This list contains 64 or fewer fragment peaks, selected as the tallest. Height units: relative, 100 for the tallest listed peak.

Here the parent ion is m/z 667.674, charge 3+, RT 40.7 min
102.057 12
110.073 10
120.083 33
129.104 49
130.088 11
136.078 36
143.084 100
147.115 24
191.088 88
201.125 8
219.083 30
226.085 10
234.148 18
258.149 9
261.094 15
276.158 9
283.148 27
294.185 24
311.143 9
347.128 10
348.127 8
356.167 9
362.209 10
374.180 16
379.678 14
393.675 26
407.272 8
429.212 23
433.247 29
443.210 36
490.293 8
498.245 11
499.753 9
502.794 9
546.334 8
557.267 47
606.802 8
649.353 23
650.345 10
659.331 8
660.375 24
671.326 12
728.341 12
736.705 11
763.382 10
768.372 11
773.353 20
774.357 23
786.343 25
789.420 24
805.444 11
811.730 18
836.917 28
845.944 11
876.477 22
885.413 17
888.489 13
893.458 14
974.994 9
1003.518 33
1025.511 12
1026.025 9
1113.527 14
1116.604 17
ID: FYNHSHVIDVENIAQSK
How sure: high
PTMs: none; Chemical formula: C89H133N25O28; Backbone bonds with an ion: 12 of 16; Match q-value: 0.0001; Protein: Arginine--tRNA ligase (argS, A0A2X0RJB0); Position in protein: 514-530; Taxon: Brochothrix thermosphacta; Observed mass: 2000.000 Da; Order taken from the database: F1-Y2, N3-H6
Marked peaks: 102.057 is immonium E; 110.073 is immonium H; 120.083 is immonium F; 129.104 is y1-H2O; 130.088 is y1-NH3; 136.078 is immonium Y; 147.115 is y1; 234.148 is y2; 283.148 is a2; 311.143 is b2; 362.209 is y3; 393.675 is b6++; 433.247 is y4; 443.210 is b7++; 499.753 is b8++; 546.334 is y5; 557.267 is b9++; 606.802 is b10++; 660.375 is y6; 671.326 is b11++; 728.341 is b12++; 786.343 is b6; 789.420 is y7; 845.944 is y15++; 885.413 is b7; 888.489 is y8; 1003.518 is y9; 1113.527 is b9; 1116.604 is y10
Another precursor seems to contribute: SMENGTTYLHTDDAEKADTVTLEK, charge 4, m/z 668.07; its peaks: 219.083 is b2; 276.158 is y2; 348.127 is b3; 490.293 is y4; 805.444 is y7; 876.477 is y8

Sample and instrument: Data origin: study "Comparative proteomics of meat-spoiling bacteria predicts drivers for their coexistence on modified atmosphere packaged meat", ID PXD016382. Sample conditions: material: bacterial cells; medium: meat simulation medium; time: exponential growth phase. Protease: trypsin. The spectra come from Q Exactive HF-X, and fragmentation was by HCD.